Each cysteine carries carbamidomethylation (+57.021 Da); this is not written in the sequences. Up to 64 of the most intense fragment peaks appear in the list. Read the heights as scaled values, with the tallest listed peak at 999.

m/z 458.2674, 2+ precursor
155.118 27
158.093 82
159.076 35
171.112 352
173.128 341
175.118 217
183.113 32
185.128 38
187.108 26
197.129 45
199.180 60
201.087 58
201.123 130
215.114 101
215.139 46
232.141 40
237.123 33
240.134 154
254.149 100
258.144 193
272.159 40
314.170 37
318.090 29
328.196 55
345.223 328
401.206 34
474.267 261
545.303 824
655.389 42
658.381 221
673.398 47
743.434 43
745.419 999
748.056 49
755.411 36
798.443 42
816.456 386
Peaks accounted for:
mz,ion
175.118,y1 +R
232.141,y2 +G
345.223,y3 +L
474.267,y4 +E
545.303,y5 +A
658.381,y6 +L
745.419,y7 +S
816.456,y8 +A
171.112,b2 +VA
258.144,b3 +S
158.093,y1-NH3
215.114,y2-NH3
328.196,y3-NH3
798.443,y8-H2O
240.134,b3-H2O
159.076,internal AS
173.128,internal SL-CO
183.113,internal SL-H2O
185.128,internal LA
201.087,internal AE
201.123,internal SL
254.149,internal ASL-H2O
272.159,internal ASL
314.170,internal LAE
Interpretation: VASLAELGR (confident, 99%)
Modifications: none; Formula: C39H70N12O13; Theoretical neutral mass: 914.5185 Da; Matched intensity: 91%; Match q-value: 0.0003; Residues whose order the peaks leave open: none

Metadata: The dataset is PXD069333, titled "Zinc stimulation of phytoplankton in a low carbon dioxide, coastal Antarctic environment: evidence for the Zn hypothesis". Experimental condition: organism: marine phytoplankton community (marine metagenome); material: seawater particulate biomass on GFF filter; setting: coastal Antarctic surface ocean, shipboard incubation; treatment: unamended control. Digestion was done with trypsin. Spectra from Orbitrap Fusion.